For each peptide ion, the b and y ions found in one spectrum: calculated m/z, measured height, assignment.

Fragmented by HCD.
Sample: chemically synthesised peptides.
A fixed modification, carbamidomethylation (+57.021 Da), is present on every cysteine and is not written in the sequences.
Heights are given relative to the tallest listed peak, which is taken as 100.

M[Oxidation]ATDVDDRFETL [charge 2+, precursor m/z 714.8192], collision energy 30
[132.102,16%] [y1]
[219.080,100%] [b2]
[233.150,34%] [y2]
[320.127,17%] [b3]
[435.154,22%] [b4]
[534.223,5%] [b5]
[598.748,9%] [b10++]
[649.272,3%] [b11++]
[665.362,15%] [y5]
[780.389,37%] [y6]
[895.416,49%] [y7]
[994.484,33%] [y8]
[1109.511,42%] [y9]
[1196.489,13%] [b10]
[1210.559,55%] [y10]
[1281.596,10%] [y11]

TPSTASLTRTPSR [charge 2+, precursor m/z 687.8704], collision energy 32
[175.119,100%] [y1]
[199.108,24%] [b2]
[286.140,21%] [b3]
[359.204,36%] [y3]
[460.251,38%] [y4]
[545.304,18%] [y10++]
[588.820,30%] [y11++]
[637.347,79%] [y12++]
[915.489,24%] [b9]
[988.553,15%] [y9]
[1016.537,21%] [b10]
[1200.622,45%] [b12]

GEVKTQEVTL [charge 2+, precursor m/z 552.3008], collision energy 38
[132.102,42%] [y1]
[187.071,37%] [b2]
[233.150,100%] [y2]
[258.145,4%] [b5++]
[286.140,8%] [b3]
[322.174,1%] [b6++]
[386.695,2%] [b7++]
[414.235,7%] [b4]
[486.753,3%] [b9++]
[515.282,11%] [b5]
[643.341,19%] [b6]
[772.384,44%] [b7]
[818.462,2%] [y7]
[871.452,7%] [b8]

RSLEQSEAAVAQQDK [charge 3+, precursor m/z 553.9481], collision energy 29
[147.113,4%] [y1]
[262.140,6%] [y2]
[295.151,3%] [y5++]
[307.666,8%] [b5++]
[344.685,9%] [y6++]
[351.182,8%] [b6++]
[357.224,9%] [b3]
[380.203,3%] [y7++]
[390.198,12%] [y3]
[415.704,12%] [b7++]
[451.222,25%] [b8++]
[486.267,29%] [b4]
[486.741,12%] [b9++]
[518.257,21%] [y4]
[589.294,100%] [y5]
[614.326,41%] [b5]
[688.362,67%] [y6]
[701.358,24%] [b6]
[759.400,53%] [y7]
[901.437,40%] [b8]
[959.479,6%] [y9]
[972.474,48%] [b9]
[1046.511,5%] [y10]
[1071.543,4%] [b10]

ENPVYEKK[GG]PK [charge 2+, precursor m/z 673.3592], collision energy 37
[147.113,7%] [y1]
[244.093,64%] [b2]
[244.166,42%] [y2]
[341.146,15%] [b3]
[440.214,6%] [b4]
[453.756,20%] [y6++]
[486.303,52%] [y3]
[503.290,14%] [y7++]
[551.816,60%] [y8++]
[603.277,1%] [b5]
[608.838,4%] [y9++]
[614.398,31%] [y4]
[743.441,35%] [y5]
[906.504,100%] [y6]
[1005.573,20%] [y7]
[1102.625,25%] [y8]

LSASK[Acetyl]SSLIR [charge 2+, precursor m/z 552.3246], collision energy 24
[175.119,22%] [y1]
[201.123,38%] [b2]
[272.160,5%] [b3]
[288.203,13%] [y2]
[359.193,8%] [b4]
[373.232,8%] [y6++]
[401.287,8%] [y3]
[416.748,28%] [y7++]
[452.267,100%] [y8++]
[488.319,23%] [y4]
[495.783,51%] [y9++]
[529.298,11%] [b5]
[575.351,82%] [y5]
[616.330,3%] [b6]
[703.362,2%] [b7]
[745.457,28%] [y6]
[816.446,3%] [b8]
[832.489,55%] [y7]
[903.526,56%] [y8]
[929.530,3%] [b9]
[990.558,30%] [y9]

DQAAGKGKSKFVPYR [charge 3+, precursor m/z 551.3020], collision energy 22
[175.119,3%] [y1]
[244.093,53%] [b2]
[315.130,15%] [b3]
[386.167,7%] [b4]
[435.235,23%] [y3]
[448.753,12%] [y7++]
[486.267,38%] [b10++]
[534.303,11%] [y4]
[541.311,10%] [y9++]
[559.801,11%] [b11++]
[605.359,5%] [y10++]
[609.336,24%] [b12++]
[633.870,27%] [y11++]
[669.388,46%] [y12++]
[681.372,20%] [y5]
[704.907,100%] [y13++]
[739.394,5%] [b14++]
[756.400,5%] [b8]

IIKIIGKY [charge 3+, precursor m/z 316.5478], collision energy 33
[182.081,49%] [y1]
[227.175,22%] [b2]
[310.176,49%] [y2]
[355.270,51%] [b3]
[361.234,17%] [y6++]
[367.198,100%] [y3]
[480.282,56%] [y4]
[593.366,43%] [y5]
[721.461,27%] [y6]